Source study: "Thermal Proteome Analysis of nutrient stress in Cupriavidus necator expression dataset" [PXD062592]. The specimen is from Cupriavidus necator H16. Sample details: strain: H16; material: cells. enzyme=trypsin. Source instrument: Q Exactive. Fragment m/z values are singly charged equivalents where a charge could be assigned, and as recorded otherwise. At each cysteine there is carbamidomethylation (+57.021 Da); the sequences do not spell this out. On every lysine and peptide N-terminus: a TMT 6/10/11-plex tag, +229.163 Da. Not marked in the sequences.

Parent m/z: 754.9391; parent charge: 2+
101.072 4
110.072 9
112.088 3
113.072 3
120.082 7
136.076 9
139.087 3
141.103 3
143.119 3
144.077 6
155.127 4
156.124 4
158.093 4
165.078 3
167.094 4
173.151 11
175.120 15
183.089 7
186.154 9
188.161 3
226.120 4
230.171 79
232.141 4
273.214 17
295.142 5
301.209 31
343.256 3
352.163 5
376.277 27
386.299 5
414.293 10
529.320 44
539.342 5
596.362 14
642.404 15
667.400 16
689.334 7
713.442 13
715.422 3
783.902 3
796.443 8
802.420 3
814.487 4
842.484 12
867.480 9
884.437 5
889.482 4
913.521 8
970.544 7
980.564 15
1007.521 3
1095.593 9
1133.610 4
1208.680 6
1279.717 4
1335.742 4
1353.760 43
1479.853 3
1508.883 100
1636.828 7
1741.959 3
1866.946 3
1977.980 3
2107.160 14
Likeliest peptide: AIDLAEAGYK
How sure: 0.99
Mods: only the fixed ones
Precursor error: -1.0 ppm
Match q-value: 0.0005
Protein: 3-hydroxyacyl-CoA dehydrogenase/enoyl-CoA hydratase family protein (H16_A0461, Q0KEG0)
Location: 518-527
Precursor neutral mass: 1507.864 Da
Interpreted peaks:
101.072 4 unknown
110.072 9 unknown
112.088 3 unknown
113.072 3 unknown
120.082 7 unknown
136.076 9 imm(Y)
139.087 3 unknown
141.103 3 unknown
143.119 3 unknown
144.077 6 unknown
155.127 4 unknown
156.124 4 unknown
158.093 4 unknown
165.078 3 unknown
167.094 4 unknown
173.151 11 unknown
175.120 15 unknown
183.089 7 unknown
186.154 9 unknown
188.161 3 unknown
226.120 4 unknown
230.171 79 cleaved tag
232.141 4 unknown
273.214 17 a1
295.142 5 unknown
301.209 31 b1
343.256 3 unknown
352.163 5 unknown
376.277 27 y1
386.299 5 a2
414.293 10 b2
529.320 44 b3
539.342 5 y2
596.362 14 y3
642.404 15 b4
667.400 16 y4
689.334 7 unknown
713.442 13 b5
715.422 3 unknown
783.902 3 unknown
796.443 8 y5
802.420 3 unknown
814.487 4 a6
842.484 12 b6
867.480 9 y6
884.437 5 unknown
889.482 4 unknown
913.521 8 b7
970.544 7 b8
980.564 15 y7
1007.521 3 unknown
1095.593 9 y8
1133.610 4 b9
1208.680 6 y9
1279.717 4 unknown
1335.742 4 unknown
1353.760 43 unknown
1479.853 3 unknown
1508.883 100 precursor
1636.828 7 unknown
1741.959 3 unknown
1866.946 3 unknown
1977.980 3 unknown
2107.160 14 unknown